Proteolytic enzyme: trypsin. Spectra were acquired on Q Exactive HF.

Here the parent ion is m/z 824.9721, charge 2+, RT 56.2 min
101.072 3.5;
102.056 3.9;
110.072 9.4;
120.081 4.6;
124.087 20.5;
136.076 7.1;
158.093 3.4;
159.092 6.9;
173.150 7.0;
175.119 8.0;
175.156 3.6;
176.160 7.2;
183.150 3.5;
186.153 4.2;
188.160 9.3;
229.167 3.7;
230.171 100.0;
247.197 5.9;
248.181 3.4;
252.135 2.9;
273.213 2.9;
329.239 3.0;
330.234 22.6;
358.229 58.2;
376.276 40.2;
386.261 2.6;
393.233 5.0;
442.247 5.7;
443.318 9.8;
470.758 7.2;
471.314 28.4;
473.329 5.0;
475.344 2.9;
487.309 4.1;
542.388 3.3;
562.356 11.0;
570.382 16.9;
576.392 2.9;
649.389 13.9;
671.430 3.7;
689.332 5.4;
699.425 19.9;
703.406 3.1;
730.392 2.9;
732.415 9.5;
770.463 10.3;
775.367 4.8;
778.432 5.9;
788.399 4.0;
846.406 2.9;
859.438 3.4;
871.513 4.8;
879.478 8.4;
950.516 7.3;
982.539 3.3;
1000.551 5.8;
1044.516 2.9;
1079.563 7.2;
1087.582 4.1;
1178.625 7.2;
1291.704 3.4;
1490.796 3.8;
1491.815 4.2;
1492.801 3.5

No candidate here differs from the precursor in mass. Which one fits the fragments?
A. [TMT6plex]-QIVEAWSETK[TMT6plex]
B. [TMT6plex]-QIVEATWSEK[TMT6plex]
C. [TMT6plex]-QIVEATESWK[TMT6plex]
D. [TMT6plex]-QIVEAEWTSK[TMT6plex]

C, i.e. [TMT6plex]-QIVEATESWK[TMT6plex].

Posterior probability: 0.99
What each peak is: y1 376.276, y2 562.356, y3 649.389, y4 778.432, y5 879.478, y6 950.516, y7 1079.563, y8 1178.625, y9 1291.704, b1 358.229, b2 471.314, b3 570.382, b4 699.425, b5 770.463, b6 871.513, b7 1000.551, b8 1087.582, b7-H2O 982.539, a1 330.234, a2 443.318, a3 542.388, a4 671.430, imm(Q) 101.072, imm(E) 102.056, imm(W) 159.092, intact tag 230.171